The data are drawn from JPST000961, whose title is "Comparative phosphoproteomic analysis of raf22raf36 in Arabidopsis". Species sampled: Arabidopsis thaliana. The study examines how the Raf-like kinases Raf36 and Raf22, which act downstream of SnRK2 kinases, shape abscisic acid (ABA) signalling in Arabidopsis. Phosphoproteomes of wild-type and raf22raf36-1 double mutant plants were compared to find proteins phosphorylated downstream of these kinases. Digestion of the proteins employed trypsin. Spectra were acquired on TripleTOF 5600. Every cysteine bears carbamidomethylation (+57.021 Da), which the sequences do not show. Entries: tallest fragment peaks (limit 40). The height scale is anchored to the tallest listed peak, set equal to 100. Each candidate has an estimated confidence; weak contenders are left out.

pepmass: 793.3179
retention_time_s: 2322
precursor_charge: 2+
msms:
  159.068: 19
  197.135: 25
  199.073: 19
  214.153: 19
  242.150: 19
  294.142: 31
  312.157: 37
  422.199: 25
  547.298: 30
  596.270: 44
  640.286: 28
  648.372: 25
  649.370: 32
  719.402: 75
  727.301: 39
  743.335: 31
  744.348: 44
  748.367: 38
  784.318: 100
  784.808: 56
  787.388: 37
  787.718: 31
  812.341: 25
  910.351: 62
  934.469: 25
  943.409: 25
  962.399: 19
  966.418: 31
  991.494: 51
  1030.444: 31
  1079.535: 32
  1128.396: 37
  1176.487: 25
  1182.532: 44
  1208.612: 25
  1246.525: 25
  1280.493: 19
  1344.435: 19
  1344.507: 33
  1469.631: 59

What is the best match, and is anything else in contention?
QLSESMS[+79.9663]FSSQM[+15.9949]K
Match probability: 98%
Also possible: none

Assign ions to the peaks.
| m/z | ion |
|---|---|
| 214.153 | a2 |
| 242.150 | b2 |
| 294.142 | y2 |
| 312.157 | b3-NH3 |
| 422.199 | y3 |
| 596.270 | y5 |
| 743.335 | y6 |
| 744.348 | precursor-H3PO4²⁺ |
| 784.318 | precursor-H2O²⁺ |
| 784.808 | precursor-NH3²⁺ |
| 812.341 | y7-H3PO4 |
| 910.351 | y7 |
| 943.409 | y8-H3PO4 |
| 1030.444 | y9-H3PO4 |
| 1128.396 | y9 |
| 1246.525 | y11-H3PO4 |
| 1280.493 | y11-CH4SO |
| 1344.507 | y11 |

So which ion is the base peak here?
The signal at m/z 784.318 is annotated precursor-H2O²⁺: the whole peptide after loss of water.

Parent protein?
1,4-alpha-glucan branching enzyme (AT9943_LOCUS18239, A0A7G2F5C1), residues 572 to 584; number of other genes with the same peptide: 2.

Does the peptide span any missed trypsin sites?
None were missed.